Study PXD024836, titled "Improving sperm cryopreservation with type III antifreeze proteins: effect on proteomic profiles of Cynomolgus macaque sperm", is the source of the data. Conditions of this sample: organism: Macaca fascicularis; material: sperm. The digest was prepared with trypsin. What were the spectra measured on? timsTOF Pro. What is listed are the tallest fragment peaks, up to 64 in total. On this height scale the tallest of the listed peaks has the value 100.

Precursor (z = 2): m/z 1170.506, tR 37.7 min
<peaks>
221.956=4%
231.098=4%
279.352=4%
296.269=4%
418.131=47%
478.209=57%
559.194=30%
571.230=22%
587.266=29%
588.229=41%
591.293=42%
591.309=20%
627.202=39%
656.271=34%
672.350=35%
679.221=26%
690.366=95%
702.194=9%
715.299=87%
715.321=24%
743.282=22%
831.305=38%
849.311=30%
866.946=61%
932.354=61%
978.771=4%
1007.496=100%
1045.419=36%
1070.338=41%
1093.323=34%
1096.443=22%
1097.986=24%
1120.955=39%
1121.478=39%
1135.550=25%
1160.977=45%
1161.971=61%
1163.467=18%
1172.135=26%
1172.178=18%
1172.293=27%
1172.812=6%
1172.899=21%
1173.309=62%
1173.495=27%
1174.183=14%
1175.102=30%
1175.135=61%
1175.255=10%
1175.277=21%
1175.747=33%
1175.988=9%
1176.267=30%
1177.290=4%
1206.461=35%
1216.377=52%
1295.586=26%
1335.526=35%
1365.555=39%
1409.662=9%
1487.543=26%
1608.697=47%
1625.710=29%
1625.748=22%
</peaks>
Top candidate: VPSAC[+57.0215]AEGC[+57.0215]IC[+57.0215]QPGYVLSEDK
Certainty: 0.90
Competing matches: -
Chemical formula: C97H154N26O35S3
Monoisotopic mass: 2339.0232 Da
Matched intensity: 33%
Backbone bonds with an ion: 9 of 20
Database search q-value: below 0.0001
Residues whose order the peaks leave open: P2-E7, G8-C9, P13-Y15, S18-K21
Annotated peaks:
| m/z | ion |
|---|---|
| 1007.496 | y9 |
| 690.366 | y6 |
| 715.299 | b7 |
| 932.354 | b9 |
| 478.209 | y4 |
| 1608.697 | y14-NH3 |
| 591.293 | y5 |
| 1120.955 | y20²⁺ |
| 1045.419 | b10 |
| 672.350 | y6-H2O |
| 1625.710 | y14 |
| 1295.586 | y11 |
| 1135.550 | y10 |